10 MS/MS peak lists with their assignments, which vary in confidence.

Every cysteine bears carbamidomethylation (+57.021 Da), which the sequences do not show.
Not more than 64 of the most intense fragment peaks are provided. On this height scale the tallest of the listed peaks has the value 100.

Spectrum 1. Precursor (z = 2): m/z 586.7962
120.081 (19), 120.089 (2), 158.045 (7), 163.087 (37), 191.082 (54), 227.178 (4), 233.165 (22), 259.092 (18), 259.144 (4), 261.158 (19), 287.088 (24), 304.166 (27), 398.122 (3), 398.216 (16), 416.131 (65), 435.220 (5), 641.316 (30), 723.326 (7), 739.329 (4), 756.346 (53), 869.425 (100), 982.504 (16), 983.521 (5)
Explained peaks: no ion series assigned
ID: no confident match

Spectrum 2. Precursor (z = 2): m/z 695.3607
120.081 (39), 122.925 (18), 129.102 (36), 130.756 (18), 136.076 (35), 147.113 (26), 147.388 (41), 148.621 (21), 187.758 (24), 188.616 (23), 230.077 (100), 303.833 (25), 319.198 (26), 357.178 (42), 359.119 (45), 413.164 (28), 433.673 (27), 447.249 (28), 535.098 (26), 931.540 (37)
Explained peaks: no ion series assigned
ID: none found

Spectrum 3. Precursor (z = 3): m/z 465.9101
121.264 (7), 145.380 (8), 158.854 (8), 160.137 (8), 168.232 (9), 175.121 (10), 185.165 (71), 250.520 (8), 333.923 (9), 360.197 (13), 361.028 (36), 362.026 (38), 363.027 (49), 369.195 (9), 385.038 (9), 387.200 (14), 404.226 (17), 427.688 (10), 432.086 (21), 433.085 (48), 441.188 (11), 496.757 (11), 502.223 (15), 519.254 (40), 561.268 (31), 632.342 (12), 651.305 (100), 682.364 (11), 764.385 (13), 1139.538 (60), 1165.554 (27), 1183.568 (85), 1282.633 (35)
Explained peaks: no ion series assigned
ID: unidentified

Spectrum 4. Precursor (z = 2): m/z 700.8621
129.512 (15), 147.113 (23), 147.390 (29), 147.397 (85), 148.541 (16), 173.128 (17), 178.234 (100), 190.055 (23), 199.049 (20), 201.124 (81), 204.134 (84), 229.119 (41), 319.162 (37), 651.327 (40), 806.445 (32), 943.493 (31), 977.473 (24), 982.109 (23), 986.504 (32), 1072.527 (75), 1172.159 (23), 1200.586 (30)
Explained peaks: 147.11 = y1 +K; 1072.53 = y8; 1200.59 = y9 +Q; 201.12 = b2 +LS; 173.13 = a2
ID: LSQYTVRENYK, probability 50%

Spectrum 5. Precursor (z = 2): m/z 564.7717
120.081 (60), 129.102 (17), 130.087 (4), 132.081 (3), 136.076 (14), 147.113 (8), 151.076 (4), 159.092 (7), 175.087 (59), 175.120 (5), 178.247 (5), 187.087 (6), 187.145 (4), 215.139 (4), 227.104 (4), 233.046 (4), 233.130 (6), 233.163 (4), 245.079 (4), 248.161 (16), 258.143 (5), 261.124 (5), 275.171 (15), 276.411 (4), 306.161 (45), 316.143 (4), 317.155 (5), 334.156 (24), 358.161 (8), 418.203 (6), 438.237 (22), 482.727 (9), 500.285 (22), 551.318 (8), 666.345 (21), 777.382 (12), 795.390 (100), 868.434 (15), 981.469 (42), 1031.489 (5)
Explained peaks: 147.11 = y1 +K; 275.17 = y2 +Q; 438.24 = y3 +Y; 551.32 = y4 +I; 666.35 = y5 +D; 795.39 = y6 +E; 981.47 = y7 +W; 334.16 = b2 +FW; 129.10 = y1-H2O; 130.09 = y1-NH3; 258.14 = y2-NH3; 777.38 = y6-H2O; 482.73 = y7-NH3²⁺; 316.14 = b2-H2O; 306.16 = a2; 245.08 = int. ED; 358.16 = int. EDI; 120.08 = F immonium; 136.08 = Y immonium; 159.09 = W immonium
ID: FWEDIYQK, probability 99%
Mods: none; Elemental formula: C55H73N11O15; Share of listed intensity explained: 70%; Bond coverage: 7 of 7; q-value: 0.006

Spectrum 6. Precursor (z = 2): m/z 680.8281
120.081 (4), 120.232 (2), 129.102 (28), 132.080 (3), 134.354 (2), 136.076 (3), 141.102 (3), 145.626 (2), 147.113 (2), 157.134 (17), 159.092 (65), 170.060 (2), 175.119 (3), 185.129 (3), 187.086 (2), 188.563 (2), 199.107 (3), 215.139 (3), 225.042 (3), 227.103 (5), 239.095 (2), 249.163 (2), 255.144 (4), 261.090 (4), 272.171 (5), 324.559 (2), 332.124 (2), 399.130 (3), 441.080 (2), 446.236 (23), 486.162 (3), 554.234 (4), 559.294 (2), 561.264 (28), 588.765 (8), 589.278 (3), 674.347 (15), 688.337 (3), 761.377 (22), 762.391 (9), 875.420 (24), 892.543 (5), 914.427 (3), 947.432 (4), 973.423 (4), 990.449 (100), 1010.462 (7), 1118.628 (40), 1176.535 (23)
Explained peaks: no ion series assigned
ID: not identified

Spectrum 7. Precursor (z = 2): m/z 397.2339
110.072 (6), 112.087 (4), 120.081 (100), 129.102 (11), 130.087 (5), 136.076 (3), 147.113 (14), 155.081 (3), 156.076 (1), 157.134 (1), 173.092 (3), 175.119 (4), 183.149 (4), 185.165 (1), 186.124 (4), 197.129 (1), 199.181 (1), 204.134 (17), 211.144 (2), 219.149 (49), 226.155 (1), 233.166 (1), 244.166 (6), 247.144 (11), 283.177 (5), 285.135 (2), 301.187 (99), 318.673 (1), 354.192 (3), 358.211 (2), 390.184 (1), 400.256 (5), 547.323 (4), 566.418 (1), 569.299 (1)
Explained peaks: 147.11 = y1 +K; 204.13 = y2 +G; 301.19 = y3 +P; 400.26 = y4 +V; 547.32 = y5 +F; 247.14 = b2 +FV; 129.10 = y1-H2O; 130.09 = y1-NH3; 186.12 = y2-H2O; 283.18 = y3-H2O; 219.15 = a2; 155.08 = int. PG; 197.13 = int. VP; 120.08 = F immonium
ID: FVFVPGK, probability 85%
Mods: none; Elemental formula: C41H60N8O8; Share of listed intensity explained: 86%; Bond coverage: 5 of 6; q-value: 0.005

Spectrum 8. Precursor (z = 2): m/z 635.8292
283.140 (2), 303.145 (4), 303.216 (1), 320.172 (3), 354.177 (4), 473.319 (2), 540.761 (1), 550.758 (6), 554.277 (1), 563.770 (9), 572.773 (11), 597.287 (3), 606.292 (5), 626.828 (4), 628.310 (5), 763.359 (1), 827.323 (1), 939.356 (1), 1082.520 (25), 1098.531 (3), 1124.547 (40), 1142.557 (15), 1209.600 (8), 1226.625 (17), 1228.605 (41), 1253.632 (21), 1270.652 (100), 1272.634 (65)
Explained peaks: no ion series assigned
ID: no peptide assigned

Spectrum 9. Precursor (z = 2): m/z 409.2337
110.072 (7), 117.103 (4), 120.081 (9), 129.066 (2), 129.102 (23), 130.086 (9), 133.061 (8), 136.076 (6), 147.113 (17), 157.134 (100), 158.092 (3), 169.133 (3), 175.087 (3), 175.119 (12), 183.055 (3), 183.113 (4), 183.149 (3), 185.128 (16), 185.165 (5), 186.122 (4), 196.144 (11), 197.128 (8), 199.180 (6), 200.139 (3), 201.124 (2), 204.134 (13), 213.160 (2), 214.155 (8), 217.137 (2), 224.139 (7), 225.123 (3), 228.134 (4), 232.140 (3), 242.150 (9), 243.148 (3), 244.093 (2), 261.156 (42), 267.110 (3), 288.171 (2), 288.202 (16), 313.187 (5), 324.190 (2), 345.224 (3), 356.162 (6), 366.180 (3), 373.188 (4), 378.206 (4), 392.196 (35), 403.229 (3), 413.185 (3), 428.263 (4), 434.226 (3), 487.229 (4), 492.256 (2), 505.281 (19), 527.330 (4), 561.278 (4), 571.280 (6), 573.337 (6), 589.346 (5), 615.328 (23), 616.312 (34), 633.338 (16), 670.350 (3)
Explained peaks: 147.11 = y1 +K; 204.13 = y2 +G; 261.16 = y3 +G; 392.20 = y4 +M; 505.28 = y5 +L; 633.34 = y6 +Q; 185.13 = b2 +AI; 313.19 = b3 +Q; 129.10 = y1-H2O; 130.09 = y1-NH3; 186.12 = y2-H2O; 616.31 = y6-NH3; 157.13 = a2; 214.16 = int. IQ-CO; 242.15 = int. IQ; 373.19 = int. QLM
ID: AIQLMGGK, probability 95%
Mods: none; Elemental formula: C35H64N10O10S; Share of listed intensity explained: 60%; Bond coverage: 6 of 7; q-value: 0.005

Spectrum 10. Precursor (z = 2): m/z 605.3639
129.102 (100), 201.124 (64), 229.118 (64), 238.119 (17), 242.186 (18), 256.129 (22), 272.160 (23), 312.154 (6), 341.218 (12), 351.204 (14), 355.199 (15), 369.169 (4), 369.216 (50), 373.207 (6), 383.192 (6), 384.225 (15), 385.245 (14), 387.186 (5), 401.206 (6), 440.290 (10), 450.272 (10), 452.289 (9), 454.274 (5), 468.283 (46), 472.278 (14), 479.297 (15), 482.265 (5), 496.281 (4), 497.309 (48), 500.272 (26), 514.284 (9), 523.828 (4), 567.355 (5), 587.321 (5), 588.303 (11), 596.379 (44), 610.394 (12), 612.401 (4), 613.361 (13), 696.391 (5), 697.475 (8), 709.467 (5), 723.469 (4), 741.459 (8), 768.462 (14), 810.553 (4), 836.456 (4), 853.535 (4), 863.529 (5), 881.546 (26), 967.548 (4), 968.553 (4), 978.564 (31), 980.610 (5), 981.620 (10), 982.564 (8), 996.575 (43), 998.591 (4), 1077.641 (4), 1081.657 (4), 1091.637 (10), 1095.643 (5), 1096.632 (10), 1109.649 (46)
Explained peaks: 373.21 = y3 +PEK; 982.56 = y9; 596.38 = b6; 709.47 = b7 +L; 129.10 = y1-H2O; 355.20 = y3-H2O
ID: KVSPALLQPEK, probability 25%

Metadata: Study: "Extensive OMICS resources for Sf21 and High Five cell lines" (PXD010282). Species listed for the study: Spodoptera frugiperda and Trichoplusia ni. Enzyme used for proteolysis: trypsin. Processing: isotope clusters collapsed and converted to charge 1; other peaks left as measured.